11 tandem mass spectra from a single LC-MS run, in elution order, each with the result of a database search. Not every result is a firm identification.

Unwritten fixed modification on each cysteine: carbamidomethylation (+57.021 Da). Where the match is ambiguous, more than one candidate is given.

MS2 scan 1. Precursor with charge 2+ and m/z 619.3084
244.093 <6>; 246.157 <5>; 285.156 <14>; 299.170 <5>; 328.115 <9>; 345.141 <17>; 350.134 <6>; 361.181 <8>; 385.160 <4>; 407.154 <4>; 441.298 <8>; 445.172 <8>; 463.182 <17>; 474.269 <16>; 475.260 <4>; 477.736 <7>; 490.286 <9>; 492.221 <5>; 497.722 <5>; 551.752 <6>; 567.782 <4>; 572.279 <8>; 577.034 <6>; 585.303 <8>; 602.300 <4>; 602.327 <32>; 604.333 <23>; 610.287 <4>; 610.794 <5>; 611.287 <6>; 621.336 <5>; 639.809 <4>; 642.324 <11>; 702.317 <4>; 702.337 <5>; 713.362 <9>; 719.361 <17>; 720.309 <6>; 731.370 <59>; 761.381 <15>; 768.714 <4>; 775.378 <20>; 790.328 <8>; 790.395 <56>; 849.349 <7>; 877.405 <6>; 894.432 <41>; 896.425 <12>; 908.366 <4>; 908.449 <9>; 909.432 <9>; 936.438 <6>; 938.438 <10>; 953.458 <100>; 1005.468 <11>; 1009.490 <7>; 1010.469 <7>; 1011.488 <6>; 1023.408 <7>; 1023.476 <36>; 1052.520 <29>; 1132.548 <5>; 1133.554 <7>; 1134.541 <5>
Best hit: NAVYADNTLEK, 98%
Precursor error: +2.9 ppm | Bonds covered: 6 of 10
Explained peaks:
490.286  y4
604.333  y5
719.361  y6
790.395  y7
953.458  y8
1052.520  y9
285.156  b3
702.337  y6-NH3
936.438  y8-NH3
610.794  precursor-NH3++
350.134  YAD internal

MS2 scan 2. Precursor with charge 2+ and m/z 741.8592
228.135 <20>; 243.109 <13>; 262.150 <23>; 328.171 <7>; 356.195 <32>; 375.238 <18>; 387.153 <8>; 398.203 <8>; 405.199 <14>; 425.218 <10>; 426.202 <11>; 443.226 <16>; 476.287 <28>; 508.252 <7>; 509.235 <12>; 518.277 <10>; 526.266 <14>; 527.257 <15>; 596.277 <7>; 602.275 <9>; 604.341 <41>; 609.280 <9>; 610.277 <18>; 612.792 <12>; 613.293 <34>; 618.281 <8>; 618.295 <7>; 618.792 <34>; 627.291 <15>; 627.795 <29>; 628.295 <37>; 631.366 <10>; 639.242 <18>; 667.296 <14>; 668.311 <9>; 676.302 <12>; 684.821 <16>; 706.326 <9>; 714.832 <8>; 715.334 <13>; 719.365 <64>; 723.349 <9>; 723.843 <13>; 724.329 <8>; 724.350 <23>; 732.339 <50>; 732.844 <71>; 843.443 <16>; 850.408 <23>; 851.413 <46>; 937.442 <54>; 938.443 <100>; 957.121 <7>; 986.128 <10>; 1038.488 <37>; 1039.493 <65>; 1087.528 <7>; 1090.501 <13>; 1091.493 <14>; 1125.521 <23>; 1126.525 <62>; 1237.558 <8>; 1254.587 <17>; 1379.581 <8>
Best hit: unknown

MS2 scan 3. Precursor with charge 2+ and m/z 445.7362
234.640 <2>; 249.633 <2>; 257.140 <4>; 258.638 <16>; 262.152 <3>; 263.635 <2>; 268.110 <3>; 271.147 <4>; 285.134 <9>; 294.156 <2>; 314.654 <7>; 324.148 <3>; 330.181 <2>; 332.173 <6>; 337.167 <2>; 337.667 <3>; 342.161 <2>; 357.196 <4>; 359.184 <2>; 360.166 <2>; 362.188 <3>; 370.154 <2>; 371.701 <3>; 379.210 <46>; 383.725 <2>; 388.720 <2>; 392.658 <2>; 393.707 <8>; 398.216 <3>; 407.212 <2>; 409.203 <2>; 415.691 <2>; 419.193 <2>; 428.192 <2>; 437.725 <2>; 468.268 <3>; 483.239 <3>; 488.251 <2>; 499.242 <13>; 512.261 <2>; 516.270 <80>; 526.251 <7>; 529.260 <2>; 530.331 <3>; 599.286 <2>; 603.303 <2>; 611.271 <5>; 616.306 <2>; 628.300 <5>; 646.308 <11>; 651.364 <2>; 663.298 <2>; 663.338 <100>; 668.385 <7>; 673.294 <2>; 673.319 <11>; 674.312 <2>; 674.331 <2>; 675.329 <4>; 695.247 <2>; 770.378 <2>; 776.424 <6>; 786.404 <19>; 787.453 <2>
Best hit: NLFHGFR, 75%
Explained peaks:
379.210  y3
516.270  y4
258.638  y4++
663.338  y5
332.173  y5++
776.424  y6
512.261  b4
362.188  y3-NH3
499.242  y4-NH3
646.308  y5-NH3
357.196  b3-H2O
257.140  FH-CO internal
285.134  FH internal

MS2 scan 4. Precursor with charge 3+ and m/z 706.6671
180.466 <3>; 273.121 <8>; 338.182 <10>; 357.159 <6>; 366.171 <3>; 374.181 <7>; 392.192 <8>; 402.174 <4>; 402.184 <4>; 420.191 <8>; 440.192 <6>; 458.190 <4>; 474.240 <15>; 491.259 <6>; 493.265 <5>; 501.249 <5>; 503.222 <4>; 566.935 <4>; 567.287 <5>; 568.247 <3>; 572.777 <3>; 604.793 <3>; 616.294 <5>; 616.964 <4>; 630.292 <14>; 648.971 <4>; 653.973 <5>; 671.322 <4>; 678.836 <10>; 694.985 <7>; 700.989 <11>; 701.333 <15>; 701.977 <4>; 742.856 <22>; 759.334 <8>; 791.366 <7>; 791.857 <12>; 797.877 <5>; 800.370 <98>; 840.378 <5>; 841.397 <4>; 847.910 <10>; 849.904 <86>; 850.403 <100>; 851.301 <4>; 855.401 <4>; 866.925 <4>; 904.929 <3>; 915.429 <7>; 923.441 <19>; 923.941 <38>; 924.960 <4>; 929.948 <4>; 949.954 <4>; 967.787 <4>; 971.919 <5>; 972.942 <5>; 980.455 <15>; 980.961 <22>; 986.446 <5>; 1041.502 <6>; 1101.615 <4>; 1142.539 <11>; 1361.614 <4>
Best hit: unassigned

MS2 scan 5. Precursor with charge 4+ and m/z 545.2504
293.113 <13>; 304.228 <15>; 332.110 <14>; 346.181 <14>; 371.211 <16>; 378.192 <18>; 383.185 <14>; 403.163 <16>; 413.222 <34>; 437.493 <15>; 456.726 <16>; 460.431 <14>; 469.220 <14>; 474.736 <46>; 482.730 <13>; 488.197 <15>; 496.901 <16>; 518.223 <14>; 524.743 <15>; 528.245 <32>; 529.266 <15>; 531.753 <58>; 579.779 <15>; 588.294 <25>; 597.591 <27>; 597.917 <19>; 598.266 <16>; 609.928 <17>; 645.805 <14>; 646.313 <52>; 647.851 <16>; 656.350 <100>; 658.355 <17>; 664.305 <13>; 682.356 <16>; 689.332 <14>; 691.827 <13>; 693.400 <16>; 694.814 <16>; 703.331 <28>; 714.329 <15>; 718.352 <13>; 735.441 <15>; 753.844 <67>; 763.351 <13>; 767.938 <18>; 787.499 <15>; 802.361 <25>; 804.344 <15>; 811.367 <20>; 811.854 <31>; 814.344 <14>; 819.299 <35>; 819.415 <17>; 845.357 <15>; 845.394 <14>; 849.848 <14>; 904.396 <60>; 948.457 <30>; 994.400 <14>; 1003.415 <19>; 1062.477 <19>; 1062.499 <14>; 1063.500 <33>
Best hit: unknown

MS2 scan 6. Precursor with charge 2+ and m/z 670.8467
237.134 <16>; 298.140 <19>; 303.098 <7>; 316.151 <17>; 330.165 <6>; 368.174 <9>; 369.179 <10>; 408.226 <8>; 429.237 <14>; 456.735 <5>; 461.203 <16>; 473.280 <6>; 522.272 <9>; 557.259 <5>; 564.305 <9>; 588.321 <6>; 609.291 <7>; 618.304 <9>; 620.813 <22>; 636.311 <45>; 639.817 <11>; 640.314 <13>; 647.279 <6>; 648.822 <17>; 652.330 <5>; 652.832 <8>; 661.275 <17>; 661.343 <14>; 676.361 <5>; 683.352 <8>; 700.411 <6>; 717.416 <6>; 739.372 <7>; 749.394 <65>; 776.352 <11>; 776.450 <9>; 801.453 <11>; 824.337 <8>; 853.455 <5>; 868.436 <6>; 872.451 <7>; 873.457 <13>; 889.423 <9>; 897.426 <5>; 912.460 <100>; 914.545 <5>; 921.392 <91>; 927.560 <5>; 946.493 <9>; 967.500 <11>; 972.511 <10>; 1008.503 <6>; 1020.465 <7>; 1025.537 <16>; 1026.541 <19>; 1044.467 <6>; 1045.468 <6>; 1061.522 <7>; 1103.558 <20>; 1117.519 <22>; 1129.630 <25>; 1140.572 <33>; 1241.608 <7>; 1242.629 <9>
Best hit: VTDIYLNFAER, 99%
Precursor error: +1.2 ppm | Bonds covered: 7 of 10
Explained peaks:
522.272  y4
636.311  y5
749.394  y6
912.460  y7
456.735  y7++
1025.537  y8
1140.572  y9
1241.608  y10
316.151  b3
429.237  b4
618.304  y5-H2O
1008.503  y8-NH3
298.140  b3-H2O
330.165  TDI internal
1026.541  y8 M+1

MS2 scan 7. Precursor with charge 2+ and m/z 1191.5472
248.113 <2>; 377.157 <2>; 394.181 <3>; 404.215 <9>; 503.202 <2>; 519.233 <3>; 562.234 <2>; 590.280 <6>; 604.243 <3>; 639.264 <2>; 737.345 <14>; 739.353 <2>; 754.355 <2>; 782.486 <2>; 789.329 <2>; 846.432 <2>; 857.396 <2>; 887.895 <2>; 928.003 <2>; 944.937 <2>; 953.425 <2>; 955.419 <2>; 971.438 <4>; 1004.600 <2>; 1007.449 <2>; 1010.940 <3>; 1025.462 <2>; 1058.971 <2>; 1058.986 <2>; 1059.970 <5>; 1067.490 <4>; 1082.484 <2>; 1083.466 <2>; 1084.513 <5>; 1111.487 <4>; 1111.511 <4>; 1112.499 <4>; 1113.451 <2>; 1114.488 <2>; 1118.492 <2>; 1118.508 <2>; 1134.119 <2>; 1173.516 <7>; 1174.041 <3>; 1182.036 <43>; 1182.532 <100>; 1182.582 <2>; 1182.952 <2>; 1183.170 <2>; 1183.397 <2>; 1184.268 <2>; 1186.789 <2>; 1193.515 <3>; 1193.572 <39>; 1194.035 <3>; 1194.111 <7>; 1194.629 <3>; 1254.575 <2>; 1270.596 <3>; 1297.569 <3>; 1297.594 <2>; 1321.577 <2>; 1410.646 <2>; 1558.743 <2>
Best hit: none found

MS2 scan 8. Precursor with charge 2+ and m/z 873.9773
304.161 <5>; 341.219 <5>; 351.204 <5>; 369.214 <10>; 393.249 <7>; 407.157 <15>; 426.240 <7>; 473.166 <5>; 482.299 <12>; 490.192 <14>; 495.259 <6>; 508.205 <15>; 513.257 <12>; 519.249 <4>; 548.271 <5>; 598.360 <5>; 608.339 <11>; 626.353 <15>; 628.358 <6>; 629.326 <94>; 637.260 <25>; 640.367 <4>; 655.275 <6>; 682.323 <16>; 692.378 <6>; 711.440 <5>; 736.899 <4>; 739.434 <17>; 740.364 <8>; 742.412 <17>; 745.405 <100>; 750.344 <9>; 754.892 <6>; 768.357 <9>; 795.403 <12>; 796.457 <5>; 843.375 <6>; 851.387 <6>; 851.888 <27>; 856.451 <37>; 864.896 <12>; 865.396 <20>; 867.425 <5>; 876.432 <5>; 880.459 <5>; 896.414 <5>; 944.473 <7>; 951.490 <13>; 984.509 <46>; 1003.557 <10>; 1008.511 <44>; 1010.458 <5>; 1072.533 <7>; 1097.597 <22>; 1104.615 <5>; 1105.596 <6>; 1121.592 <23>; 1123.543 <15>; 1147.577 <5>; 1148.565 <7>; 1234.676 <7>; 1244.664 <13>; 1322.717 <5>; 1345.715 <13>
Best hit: unassigned

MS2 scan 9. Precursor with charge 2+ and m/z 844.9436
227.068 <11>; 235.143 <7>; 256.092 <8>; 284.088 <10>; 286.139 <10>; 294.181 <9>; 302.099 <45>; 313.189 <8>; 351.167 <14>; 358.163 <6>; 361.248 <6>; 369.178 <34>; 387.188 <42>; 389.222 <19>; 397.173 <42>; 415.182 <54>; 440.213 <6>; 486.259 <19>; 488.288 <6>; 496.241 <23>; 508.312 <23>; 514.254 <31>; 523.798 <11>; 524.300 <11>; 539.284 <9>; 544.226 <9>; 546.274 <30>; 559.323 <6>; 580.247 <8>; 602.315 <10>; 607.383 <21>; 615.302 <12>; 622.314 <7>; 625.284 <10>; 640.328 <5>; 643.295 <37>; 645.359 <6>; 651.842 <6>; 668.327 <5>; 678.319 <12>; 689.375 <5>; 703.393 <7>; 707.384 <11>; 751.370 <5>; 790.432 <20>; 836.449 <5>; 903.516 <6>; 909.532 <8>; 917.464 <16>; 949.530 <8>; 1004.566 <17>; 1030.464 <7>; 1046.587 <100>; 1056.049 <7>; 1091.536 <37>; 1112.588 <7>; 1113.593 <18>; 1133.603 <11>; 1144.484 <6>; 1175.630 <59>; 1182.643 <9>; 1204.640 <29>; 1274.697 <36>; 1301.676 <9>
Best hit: EDGIVDPNEVITIFK, 85%
Precursor error: +3.4 ppm | Bonds covered: 5 of 14
Explained peaks:
294.181  y2
508.312  y4
1175.630  y10
1274.697  y11
302.099  b3
415.182  b4
514.254  b5
227.068  b2-H2O
284.088  b3-H2O
397.173  b4-H2O
496.241  b5-H2O
387.188  a4
486.259  a5
286.139  DGI internal
440.213  PNEV internal

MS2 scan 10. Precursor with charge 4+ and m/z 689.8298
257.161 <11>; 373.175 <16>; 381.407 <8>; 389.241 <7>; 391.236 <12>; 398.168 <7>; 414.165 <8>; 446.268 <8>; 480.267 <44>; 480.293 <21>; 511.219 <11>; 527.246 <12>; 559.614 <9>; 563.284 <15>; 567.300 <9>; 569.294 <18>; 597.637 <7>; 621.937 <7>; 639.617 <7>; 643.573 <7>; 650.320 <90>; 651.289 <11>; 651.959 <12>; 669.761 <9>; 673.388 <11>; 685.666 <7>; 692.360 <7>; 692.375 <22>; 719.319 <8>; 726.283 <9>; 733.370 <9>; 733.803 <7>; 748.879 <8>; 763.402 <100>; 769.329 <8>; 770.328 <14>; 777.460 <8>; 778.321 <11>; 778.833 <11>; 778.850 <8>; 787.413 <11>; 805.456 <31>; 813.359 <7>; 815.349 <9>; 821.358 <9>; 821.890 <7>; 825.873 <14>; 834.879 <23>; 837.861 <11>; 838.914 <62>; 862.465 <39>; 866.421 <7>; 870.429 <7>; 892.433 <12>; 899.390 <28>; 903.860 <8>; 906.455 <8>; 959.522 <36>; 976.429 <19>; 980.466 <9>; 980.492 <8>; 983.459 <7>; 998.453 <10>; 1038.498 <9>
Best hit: unidentified

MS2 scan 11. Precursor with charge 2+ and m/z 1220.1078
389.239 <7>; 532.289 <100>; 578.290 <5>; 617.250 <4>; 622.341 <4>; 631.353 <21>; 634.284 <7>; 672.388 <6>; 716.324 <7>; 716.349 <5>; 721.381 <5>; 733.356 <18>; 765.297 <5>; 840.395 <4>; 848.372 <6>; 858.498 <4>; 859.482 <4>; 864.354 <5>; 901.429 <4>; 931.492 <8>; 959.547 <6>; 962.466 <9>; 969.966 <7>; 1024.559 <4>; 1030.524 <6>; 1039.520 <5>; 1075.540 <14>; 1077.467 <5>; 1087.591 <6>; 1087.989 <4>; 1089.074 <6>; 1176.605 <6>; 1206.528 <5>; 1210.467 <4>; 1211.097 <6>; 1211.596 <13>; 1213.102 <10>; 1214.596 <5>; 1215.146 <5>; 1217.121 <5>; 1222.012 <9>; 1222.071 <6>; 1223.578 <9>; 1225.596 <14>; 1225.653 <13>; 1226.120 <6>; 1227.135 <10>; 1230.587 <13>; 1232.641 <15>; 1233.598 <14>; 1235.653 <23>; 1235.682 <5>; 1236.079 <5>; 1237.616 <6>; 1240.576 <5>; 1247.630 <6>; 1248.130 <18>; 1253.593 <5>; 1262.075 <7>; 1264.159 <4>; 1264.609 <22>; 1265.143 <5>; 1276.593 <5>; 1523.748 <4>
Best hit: none found

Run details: In terms of species, the sample is from Adineta vaga. The sample: material: whole animal soluble protein extract. Cleaved with trypsin. For these measurements the instrument was timsTOF Pro.